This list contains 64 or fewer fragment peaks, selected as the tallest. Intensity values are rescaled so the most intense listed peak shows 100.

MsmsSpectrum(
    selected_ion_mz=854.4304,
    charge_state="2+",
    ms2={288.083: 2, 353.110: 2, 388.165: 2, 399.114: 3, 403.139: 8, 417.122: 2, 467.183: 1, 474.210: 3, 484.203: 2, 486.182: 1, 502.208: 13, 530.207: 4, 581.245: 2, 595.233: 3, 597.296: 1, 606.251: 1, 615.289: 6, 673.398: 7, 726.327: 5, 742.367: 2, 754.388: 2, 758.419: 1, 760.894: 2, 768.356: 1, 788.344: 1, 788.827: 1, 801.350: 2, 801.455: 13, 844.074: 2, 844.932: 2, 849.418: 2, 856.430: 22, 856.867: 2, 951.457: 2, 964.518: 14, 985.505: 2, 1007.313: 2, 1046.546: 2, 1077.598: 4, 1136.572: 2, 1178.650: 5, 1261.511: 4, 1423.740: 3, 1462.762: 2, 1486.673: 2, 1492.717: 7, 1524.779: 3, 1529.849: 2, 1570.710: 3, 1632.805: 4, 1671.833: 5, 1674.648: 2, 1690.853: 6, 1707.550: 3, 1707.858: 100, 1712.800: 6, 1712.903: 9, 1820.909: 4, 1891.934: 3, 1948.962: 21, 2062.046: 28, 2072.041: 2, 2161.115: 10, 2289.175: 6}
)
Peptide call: EDGDLTLYQSNAILR
Conf.: 90%
Modified residues: none
Chemical formula: C73H118N20O27
Calculated mass: 1706.8475 Da
Explained intensity: 40%
Bonds covered: 6 of 14
Neutral mass: 1706.846 Da
Termini: one end was not made by the enzyme
Stretches of unproven order: E1-D4, S10-R15
Marked peaks:
mz,ion
1707.858,parent
964.518,y8
801.455,y7
673.398,y6
1178.650,y10
726.327,b7-H2O
530.207,b5
1077.598,y9
399.114,b4-H2O
417.122,b4

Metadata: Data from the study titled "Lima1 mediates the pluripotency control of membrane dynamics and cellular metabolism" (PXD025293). The sample under study is from Mus musculus. Sample conditions: treatment: proximity-dependent biotinylation of Lima1 interactors; extract: anti-biotin antibody enrichment of biotinylated peptides. Cleavage enzyme: trypsin. What were the spectra measured on? timsTOF Pro. Note that fragments of known charge are reported as if singly charged.